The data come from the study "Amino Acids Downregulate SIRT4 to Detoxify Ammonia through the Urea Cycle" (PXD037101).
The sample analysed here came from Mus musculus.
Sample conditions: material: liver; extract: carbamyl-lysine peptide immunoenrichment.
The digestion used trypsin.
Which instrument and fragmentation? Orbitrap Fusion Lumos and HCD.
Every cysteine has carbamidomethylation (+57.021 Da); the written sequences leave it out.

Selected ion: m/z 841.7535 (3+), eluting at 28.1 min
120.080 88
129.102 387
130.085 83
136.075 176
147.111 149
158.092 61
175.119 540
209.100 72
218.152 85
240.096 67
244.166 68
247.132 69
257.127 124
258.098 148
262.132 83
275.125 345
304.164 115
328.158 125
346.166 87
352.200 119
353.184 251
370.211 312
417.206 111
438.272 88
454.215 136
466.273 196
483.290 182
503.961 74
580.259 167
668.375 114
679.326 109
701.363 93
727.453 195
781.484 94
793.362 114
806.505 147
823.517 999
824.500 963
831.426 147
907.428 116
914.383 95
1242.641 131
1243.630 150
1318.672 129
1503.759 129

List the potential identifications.
HHAAYVNNLNATEEKYHEALAK, probability 99%

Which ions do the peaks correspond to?
129.102 is y1-H2O | 130.085 is y1-NH3 | 136.075 is immonium Y | 147.111 is y1 | 209.100 is b4 2+ | 218.152 is y2 | 247.132 is a2 | 275.125 is b2 | 328.158 is b3-H2O | 346.166 is b3 | 417.206 is b4 | 454.215 is b8 2+ | 580.259 is b5 | 668.375 is y6 | 679.326 is b6 | 793.362 is b7 | 831.426 is y7 | 907.428 is b8 | 1318.672 is y11 | 1503.759 is y13